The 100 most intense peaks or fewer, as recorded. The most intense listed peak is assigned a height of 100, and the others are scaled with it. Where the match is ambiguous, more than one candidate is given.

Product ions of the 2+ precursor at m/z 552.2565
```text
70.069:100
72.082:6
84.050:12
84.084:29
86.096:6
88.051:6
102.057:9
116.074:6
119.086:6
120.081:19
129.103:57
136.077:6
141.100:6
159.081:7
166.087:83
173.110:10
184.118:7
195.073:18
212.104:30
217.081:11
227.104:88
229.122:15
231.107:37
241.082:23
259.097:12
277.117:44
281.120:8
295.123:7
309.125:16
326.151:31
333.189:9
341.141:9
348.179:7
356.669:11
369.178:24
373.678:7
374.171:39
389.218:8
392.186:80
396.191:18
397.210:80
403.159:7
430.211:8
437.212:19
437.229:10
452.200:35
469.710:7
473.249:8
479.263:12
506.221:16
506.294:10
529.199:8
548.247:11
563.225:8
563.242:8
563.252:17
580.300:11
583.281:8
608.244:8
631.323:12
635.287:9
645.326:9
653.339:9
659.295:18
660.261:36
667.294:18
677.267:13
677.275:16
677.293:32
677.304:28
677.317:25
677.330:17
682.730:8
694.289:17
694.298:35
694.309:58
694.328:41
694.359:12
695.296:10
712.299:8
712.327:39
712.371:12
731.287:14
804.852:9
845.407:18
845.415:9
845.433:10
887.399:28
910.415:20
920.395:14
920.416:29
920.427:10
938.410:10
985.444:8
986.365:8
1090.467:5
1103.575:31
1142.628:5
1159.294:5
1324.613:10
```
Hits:
1) EEKPNNPEF	99%
Modifications: none
Formula: C48H70N12O18
Calculated mass: 1102.4931 Da
Precursor error: +4.8 ppm
Cleavages seen: 5 of 8
Protein match: Interferon-induced protein with tetratricopeptide repeats 3 (IFIT3, O14879)
Protein's organism: Homo sapiens
Measured neutral mass: 1102.498 Da
Residues whose order the peaks leave open: K3-N5
Peak assignments: 102.057 a1, 120.081 imm F, 166.087 y1, 241.082 b2-H2O, 259.097 b2, 277.117 y2-H2O, 295.123 y2, 356.669 b6++, 369.178 b3-H2O, 374.171 y3-H2O, 392.186 y3, 396.191 b7-H2O++, 469.710 b8++, 506.221 y4, 694.309 b6-H2O, 712.327 b6, 845.415 y7, 920.416 b8-H2O, 938.410 b8

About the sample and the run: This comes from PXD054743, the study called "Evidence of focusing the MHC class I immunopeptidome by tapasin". The sample was sourced from Homo sapiens. The experiment did not involve protease digestion of the sample. Instrument for these spectra: TripleTOF 5600.